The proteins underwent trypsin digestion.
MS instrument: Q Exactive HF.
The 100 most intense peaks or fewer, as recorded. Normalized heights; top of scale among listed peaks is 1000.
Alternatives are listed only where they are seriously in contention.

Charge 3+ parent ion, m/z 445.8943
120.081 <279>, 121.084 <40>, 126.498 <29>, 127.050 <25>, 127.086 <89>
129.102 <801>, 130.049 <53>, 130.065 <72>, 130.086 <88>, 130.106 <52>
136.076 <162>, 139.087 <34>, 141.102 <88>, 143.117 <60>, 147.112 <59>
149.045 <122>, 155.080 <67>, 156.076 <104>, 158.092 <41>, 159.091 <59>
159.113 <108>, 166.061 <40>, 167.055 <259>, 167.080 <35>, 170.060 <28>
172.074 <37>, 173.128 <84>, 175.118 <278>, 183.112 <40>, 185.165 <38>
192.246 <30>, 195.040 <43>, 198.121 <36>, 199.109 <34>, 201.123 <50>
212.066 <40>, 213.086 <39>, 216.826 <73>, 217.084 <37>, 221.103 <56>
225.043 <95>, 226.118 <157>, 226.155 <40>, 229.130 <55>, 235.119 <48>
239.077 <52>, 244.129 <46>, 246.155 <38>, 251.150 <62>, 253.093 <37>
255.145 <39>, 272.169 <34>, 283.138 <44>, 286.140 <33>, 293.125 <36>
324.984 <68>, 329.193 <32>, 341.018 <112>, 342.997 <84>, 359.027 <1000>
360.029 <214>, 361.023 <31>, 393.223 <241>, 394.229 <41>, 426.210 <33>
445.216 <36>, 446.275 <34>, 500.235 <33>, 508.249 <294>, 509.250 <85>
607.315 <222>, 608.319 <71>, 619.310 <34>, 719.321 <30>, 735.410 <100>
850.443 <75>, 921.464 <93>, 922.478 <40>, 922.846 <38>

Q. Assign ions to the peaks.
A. Imm-F = 120.081, Imm-F 13C = 121.084, y1-NH3 = 158.092, b2 = 172.074, y1 = 175.118, b3-NH3 = 212.066, internal GSV-H2O = 226.118, y2-NH3 = 229.130, internal GSV = 244.129, y2 = 246.155, internal VAD = 286.140, y3 = 393.223, y3 13C = 394.229, y4 = 508.249, y4 13C = 509.250, y5 = 607.315, y5 13C = 608.319, y6 = 735.410, y7 = 850.443, y8 = 921.464

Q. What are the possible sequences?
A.
1. NGGSVADKVDFAR [confident]

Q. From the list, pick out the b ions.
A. b2.

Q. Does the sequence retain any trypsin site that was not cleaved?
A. 1 missed, following K8.

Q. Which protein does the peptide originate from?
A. Large ribosomal subunit protein uL3 (rpl3, Q8NKF4, Aspergillus fumigatus), residues 185 to 197; the same sequence is also encoded elsewhere (other genes: 11).